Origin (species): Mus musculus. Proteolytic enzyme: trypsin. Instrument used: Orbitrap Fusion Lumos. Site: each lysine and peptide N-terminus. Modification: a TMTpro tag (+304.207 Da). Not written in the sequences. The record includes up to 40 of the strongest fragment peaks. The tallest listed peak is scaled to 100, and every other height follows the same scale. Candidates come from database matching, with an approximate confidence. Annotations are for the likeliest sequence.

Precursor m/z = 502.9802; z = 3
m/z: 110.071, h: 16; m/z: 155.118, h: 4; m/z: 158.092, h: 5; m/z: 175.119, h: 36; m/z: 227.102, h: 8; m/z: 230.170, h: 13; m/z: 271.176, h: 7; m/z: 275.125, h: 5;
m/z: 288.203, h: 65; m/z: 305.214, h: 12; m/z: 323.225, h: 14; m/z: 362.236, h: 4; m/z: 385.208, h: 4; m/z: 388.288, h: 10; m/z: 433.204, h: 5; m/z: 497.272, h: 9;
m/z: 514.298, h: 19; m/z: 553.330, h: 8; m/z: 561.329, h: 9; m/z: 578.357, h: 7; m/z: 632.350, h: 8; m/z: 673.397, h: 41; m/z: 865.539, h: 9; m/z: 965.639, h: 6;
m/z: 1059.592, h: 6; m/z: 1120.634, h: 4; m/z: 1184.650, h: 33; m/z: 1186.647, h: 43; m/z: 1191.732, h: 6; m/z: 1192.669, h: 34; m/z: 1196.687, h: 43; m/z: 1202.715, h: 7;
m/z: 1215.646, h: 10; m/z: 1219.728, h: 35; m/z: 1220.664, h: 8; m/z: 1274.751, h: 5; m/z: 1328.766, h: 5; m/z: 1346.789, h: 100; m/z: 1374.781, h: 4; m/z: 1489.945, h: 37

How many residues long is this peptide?
The peptide has 8 residues.

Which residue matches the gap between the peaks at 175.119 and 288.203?
Delta = 113.084; match: leucine or isoleucine (L/I) (residue mass 113.084).

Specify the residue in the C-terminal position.
It is arginine (R).

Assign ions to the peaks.
158.092 → y1-17
175.119 → y1
271.176 → y2-17
288.203 → y2
305.214 → cleaved tag
362.236 → b1
497.272 → y4-17
514.298 → y4
561.329 → b3
1191.732 → a6
1219.728 → b6

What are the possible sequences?
GAQKPELR - firm, 99%